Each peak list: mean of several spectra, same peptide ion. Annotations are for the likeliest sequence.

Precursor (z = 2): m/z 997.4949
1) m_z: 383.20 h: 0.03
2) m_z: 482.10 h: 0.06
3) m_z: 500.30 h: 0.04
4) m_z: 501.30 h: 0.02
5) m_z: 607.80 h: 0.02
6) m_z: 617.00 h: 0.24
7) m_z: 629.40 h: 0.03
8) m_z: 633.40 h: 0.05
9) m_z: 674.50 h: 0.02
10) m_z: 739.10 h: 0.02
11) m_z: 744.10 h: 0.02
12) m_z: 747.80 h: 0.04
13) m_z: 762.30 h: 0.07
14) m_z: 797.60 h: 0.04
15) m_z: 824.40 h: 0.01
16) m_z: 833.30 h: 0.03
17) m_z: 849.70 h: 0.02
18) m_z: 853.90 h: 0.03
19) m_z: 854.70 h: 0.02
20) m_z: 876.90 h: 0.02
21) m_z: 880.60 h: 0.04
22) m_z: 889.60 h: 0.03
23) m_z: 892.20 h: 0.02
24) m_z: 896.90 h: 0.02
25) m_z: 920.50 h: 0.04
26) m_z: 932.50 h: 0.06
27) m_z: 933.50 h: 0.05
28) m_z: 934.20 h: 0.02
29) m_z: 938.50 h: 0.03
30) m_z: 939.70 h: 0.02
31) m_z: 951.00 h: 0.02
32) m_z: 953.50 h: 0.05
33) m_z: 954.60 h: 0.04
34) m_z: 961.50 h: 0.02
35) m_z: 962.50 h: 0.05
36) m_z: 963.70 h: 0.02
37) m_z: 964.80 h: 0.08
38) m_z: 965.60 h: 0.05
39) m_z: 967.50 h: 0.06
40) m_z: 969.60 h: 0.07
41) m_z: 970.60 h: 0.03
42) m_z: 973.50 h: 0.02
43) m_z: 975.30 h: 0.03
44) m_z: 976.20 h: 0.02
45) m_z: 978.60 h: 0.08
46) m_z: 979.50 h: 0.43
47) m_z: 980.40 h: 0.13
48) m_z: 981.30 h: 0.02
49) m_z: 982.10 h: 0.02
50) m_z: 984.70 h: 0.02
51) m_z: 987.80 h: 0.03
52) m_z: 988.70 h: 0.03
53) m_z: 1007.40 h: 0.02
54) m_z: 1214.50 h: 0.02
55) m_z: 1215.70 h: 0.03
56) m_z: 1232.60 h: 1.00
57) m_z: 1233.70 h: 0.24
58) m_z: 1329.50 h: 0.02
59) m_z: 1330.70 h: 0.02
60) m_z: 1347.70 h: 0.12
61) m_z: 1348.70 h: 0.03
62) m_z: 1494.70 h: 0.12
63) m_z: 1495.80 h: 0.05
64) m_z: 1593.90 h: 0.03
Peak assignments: y5 633.40; y8 920.50; y11 1232.60; y11(2+) 617.00; y12 1347.70; y13 1494.70; y13(2+) 747.80; y14 1593.90; y14(2+) 797.60; y15(2+) 853.90; y16(2+) 889.60; b5 500.30; b7 762.30; y11-NH3 1215.70; b4-H2O 383.20; b6-H2O 629.40; b9-H2O 969.60; prec-H2O(2+) 988.70; b5+i 501.30; y11+i 1233.70; y12+i 1348.70; y13+i 1495.80
Proposed sequence: ESALVFDPQSSSISNKER
Confidence in the match: very strong, 99%
Chemical formula: C84H136N24O32 | Monoisotopic mass: 1992.9752 Da | Cleavages seen: 8 of 17 | Source protein: Aminopeptidase N (Anpep, P15684) | Protein positions: 363-380 | Protein's organism: Rattus norvegicus | Stretches of unproven order: E1-S2, P8-S10, S11-I13, S14-R18

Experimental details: organism=Rattus norvegicus. Tandem mass spectra were obtained by CID. Fragment m/z values are accurate only to about 0.5.